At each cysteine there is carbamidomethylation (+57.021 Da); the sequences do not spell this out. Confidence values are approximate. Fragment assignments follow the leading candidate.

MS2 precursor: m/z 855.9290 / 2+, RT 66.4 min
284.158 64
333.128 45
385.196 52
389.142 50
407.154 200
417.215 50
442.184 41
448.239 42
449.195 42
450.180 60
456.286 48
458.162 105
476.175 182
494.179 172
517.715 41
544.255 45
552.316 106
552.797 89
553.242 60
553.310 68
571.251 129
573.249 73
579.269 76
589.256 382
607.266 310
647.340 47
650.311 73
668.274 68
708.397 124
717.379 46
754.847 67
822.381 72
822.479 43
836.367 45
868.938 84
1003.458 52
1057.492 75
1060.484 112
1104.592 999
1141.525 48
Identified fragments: {"y4": 552.32, "y6": 708.40, "y10": 1104.59, "y10^2": 552.80, "b4": 407.15, "b5": 494.18, "b6": 607.27, "b10": 1003.46, "b11": 1060.48, "b4-H2O": 389.14, "b5-H2O": 476.18, "b6-H2O": 589.26, "b12-H2O": 1141.53, "a6": 579.27}
Likeliest peptide: SGFDSIPADLGVIYTR (moderate) / SGFDSIPADLGVLYTR (very weak)
Leucine and isoleucine cannot be told apart here.
Precursor neutral mass: 1709.843 Da

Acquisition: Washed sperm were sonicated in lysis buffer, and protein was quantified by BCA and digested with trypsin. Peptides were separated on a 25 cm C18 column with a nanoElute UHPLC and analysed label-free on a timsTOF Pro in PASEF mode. Conditions of this sample: organism: Macaca fascicularis; material: sperm. The enzyme used for digestion was trypsin. The instrument in this experiment was timsTOF Pro.